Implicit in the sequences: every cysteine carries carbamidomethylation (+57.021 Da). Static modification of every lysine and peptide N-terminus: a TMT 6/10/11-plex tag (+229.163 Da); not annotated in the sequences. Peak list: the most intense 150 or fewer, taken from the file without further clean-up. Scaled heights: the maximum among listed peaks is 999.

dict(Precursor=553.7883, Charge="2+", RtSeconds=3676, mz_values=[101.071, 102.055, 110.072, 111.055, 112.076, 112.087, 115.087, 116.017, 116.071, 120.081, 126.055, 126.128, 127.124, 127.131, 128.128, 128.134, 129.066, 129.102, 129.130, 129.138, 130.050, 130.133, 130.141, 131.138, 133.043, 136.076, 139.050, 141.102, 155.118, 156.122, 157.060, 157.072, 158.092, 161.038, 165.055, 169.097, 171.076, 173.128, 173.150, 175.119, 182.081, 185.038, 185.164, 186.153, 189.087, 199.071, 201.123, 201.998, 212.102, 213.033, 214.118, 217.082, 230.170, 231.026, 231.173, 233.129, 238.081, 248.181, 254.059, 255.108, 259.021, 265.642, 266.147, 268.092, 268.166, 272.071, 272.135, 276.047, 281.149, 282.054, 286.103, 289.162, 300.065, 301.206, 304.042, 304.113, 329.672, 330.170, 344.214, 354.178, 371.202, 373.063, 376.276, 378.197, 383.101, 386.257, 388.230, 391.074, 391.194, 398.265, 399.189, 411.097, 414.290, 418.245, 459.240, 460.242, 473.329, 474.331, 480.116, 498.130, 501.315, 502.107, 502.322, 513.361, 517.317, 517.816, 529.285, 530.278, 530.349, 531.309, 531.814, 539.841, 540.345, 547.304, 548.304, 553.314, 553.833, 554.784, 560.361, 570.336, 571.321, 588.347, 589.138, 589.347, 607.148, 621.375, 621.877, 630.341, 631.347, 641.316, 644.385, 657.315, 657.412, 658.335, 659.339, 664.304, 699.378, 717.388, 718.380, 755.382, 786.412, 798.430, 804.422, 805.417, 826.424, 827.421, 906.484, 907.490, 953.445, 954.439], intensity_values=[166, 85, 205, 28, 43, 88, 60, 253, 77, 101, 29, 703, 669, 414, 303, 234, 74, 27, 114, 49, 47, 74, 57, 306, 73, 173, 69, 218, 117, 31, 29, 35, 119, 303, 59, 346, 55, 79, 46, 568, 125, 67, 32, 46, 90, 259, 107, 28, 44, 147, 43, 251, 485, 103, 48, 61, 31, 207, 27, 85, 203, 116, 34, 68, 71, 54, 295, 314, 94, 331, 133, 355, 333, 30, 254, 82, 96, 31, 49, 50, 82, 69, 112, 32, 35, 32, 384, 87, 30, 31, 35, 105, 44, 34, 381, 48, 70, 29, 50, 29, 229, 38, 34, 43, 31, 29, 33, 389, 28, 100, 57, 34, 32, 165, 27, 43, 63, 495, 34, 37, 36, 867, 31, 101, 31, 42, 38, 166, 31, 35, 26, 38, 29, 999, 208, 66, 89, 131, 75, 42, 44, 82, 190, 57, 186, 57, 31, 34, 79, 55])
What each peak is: y1 (182.081), y2 (281.149), b1 (344.214), b2 (459.240), b3 (530.278), b4 (658.335), b5 (755.382), b6 (826.424), b4-NH3 (641.316), b7-H2O (907.490), a4 (630.341), a6 (798.430), imm. Q (101.071), imm. Y (136.076), tag ion (230.170), reporter (126.128), reporter (127.124), reporter (127.131), reporter (128.128), reporter (128.134), reporter (129.130), reporter (129.138), reporter (130.133), reporter (130.141), reporter (131.138), tag ion isotope (231.173), b2 isotope (460.242), a4 isotope (631.347), b4 isotope (659.339), b6 isotope (827.421)
Rank 1: NDAQPAVY - near certain
Formula: C46[13C]4H76N11[15N]O16
Share of listed intensity explained: 35%
Backbone bonds with an ion: 7 of 7
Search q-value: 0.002
Protein match: Ig-like domain-containing protein (A0A8I3NNP1)
Position in protein: 116-123
Cleavage: one end was not made by the enzyme
Order not fixed by the main ion series: none

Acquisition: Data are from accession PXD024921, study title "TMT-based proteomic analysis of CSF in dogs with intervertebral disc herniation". Derived from Canis lupus familiaris. Conditions of this sample: material: cerebrospinal fluid; multiplexed groups: intervertebral disc herniation and healthy control, with pooled internal standard. Digestion: trypsin. Acquired on Q Exactive Plus.